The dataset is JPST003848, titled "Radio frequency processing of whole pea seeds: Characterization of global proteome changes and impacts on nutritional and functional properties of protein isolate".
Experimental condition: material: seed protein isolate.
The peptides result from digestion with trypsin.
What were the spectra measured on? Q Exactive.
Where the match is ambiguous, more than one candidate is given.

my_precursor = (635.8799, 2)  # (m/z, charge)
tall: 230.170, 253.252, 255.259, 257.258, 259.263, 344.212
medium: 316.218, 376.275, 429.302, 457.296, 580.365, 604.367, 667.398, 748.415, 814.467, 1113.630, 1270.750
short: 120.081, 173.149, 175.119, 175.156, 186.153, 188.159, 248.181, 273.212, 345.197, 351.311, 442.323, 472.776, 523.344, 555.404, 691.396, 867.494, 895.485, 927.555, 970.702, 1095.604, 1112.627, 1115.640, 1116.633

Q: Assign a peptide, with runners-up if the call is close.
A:
1) (tmt)-NIFSGFK(tmt): 99%

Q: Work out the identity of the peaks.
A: 120.081 is imm(F) | 230.170 is intact tag | 316.218 is a1 | 344.212 is b1 | 376.275 is y1 | 429.302 is a2 | 457.296 is b2 | 523.344 is y2 | 580.365 is y3 | 604.367 is b3 | 667.398 is y4 | 691.396 is b4 | 748.415 is b5 | 814.467 is y5 | 867.494 is a6 | 895.485 is b6 | 927.555 is y6 | 1270.750 is precursor

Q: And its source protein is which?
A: Legumin A2 (LEGA2, P15838, Pisum sativum), residues 211 to 217 (not unique: other genes encoding it, 4).

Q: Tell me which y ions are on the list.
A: y1, y2, y3, y4, y5 and y6.